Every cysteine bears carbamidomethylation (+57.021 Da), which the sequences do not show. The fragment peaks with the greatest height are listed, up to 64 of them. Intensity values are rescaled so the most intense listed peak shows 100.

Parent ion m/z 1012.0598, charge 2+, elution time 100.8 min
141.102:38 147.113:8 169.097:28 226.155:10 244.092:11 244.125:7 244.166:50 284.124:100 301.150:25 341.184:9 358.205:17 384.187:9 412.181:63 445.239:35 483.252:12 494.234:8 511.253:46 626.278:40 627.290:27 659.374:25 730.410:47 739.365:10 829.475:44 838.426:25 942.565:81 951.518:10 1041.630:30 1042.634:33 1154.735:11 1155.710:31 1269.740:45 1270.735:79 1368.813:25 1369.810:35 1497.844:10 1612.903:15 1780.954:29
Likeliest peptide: SGVPADQVDLVIVATISNPK
Probability correct: 99%
Other possibilities: n/a
PTMs: none | Cleavages seen: 13 of 19 | Neutral mass: 2022.105 Da
Peak assignments:
y1 147.113
y2-H2O 226.155
b3 244.125
y2 244.166
int PAD 284.124
b4 341.184
y3 358.205
int PADQ 412.181
y4 445.239
int PADQV 511.253
int PADQVD 626.278
y6 659.374
y7 730.410
y8 829.475
y9 942.565
y10 1041.630
y10 M+1 1042.634
y12 1269.740
y13 1368.813
y13 M+1 1369.810

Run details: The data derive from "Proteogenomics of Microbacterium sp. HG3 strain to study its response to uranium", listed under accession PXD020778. Sample origin: Microbacterium sp. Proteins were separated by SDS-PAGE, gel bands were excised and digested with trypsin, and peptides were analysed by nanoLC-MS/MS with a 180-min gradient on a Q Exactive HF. Sample conditions: strain: HG3. Digestion enzyme: trypsin. MS instrument: Q Exactive HF.